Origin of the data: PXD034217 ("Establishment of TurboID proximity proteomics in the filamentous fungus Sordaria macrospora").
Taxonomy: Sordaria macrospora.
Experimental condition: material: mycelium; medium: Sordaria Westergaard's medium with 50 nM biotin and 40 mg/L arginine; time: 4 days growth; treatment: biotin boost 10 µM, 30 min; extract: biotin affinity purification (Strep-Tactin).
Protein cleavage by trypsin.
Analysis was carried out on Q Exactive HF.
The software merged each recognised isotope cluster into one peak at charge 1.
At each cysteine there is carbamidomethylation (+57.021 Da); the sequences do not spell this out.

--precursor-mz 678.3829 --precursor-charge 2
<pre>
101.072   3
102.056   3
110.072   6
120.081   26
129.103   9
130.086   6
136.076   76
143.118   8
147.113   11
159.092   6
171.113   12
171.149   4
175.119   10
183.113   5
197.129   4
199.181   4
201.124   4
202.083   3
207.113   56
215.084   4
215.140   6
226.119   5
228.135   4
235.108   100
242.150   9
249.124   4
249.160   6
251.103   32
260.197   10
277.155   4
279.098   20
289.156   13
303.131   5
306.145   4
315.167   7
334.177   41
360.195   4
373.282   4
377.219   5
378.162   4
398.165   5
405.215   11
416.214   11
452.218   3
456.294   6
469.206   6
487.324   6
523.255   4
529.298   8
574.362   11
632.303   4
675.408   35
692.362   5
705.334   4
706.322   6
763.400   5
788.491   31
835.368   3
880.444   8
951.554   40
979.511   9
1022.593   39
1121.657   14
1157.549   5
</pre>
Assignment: YAVAYITSNILK - 99%
Molecular formula: C64H102N14O18 | Precursor error: +1.2 ppm | Intensity explained: 71% | Cleavages seen: 10 of 11 | Taxon: Sordaria macrospora | Precursor neutral mass: 1354.751 Da
What each peak is:
y1-H2O 129.103
y1-NH3 130.086
Imm-Y 136.076
internal AV-CO 143.118
y1 147.113
internal AV 171.113
internal IT-H2O 197.129
internal SN 202.083
a2 207.113
internal IT 215.140
internal NI 228.135
b2 235.108
internal AVA 242.150
internal YI-CO 249.160
y2 260.197
internal YI 277.155
internal TSN 303.131
internal SNI 315.167
b3 334.177
y3 373.282
a4 377.219
b4 405.215
internal ITSN 416.214
y4 487.324
y5 574.362
y6 675.408
y7 788.491
y8 951.554
y9 1022.593
y10 1121.657